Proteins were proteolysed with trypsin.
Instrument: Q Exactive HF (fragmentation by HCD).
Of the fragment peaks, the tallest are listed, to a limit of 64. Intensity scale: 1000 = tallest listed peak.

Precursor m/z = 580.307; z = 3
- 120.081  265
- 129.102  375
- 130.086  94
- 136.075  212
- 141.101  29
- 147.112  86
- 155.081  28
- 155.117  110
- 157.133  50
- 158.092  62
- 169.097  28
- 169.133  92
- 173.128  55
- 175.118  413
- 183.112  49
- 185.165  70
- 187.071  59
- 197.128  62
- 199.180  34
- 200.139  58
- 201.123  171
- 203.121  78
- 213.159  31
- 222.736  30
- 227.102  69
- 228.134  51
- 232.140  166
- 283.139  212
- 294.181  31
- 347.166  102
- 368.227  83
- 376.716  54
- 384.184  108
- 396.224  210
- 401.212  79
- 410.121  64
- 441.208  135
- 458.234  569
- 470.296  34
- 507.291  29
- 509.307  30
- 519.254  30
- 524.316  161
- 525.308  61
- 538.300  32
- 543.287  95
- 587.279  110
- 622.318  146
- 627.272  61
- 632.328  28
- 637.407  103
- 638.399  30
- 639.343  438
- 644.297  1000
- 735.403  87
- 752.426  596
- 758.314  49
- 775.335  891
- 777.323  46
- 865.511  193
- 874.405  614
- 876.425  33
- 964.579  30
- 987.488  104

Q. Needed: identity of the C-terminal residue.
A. The residue is arginine (R).

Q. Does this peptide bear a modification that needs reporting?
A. No reportable modification.

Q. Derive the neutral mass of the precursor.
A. First m/z − 1.00728, then × 3: 1737.899 Da.

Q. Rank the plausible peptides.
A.
#1 DLKPANILVMGEGPER - very high

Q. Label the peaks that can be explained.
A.
internal PA-CO 141.101
internal GP 155.081
y1-NH3+ 158.092
internal PA 169.097
y1+ 175.118
internal LV-CO 185.165
internal GE 187.071
internal NI-CO 200.139
a2+ 201.123
internal LV 213.159
internal PE 227.102
internal NI 228.134
internal PAN 283.139
b7++ 376.716
y3-NH3+ 384.184
internal PANI 396.224
y3+ 401.212
y4-NH3+ 441.208
y4+ 458.234
b5-H2O+ 507.291
internal PANIL 509.307
y5+ 587.279
b6-NH3+ 622.318
y6-NH3+ 627.272
b6+ 639.343
y6+ 644.297
b7-NH3+ 735.403
b7+ 752.426
y7-NH3+ 758.314
y7+ 775.335
b8+ 865.511
y8+ 874.405
b9+ 964.579
y9+ 987.488

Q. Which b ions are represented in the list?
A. b6, b7, b8 and b9.

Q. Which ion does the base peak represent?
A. The identity of the m/z 644.297 peak is y6+: the last 6 residues (GEGPER), charge 1+.

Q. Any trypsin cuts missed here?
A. No missed sites.

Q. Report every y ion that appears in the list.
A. y1, y3, y4, y5, y6, y7, y8 and y9.